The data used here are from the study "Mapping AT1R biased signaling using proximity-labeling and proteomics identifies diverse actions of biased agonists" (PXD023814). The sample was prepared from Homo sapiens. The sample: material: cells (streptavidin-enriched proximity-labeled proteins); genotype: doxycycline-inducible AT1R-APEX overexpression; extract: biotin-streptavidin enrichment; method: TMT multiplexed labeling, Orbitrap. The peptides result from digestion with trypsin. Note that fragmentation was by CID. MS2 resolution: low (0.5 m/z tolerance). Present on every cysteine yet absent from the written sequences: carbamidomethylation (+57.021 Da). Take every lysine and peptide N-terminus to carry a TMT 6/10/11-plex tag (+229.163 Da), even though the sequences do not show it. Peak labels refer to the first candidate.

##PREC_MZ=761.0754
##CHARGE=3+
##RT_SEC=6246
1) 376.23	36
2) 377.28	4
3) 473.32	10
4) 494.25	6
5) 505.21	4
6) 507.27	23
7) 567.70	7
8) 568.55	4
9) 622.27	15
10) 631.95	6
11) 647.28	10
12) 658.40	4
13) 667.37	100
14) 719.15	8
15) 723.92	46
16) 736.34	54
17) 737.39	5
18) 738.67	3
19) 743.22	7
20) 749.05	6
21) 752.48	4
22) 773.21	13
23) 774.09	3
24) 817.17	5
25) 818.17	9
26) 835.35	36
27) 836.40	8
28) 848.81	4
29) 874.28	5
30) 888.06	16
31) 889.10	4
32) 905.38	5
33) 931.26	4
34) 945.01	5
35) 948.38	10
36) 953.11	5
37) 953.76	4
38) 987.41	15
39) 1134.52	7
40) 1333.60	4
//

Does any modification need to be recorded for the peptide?
Nope.

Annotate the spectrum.
ion	m/z
y1	376.23
y2	507.27
y3	622.27
y4	736.34
y5	835.35
y6	948.38
y13++	818.17
b4	647.28
b7	874.28
b8	987.41
b8++	494.25
b9	1134.52
b9++	567.70
b10++	631.95
b11	1333.60
b11++	667.37
b12++	723.92
b13++	773.21
b15++	888.06
y12-H2O++	752.48
b11-H2O++	658.40
y1 13C	377.28
y4 13C	737.39
y5 13C	836.40

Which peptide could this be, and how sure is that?
- ECGALGGLFQAIVNDMK - secure, 99%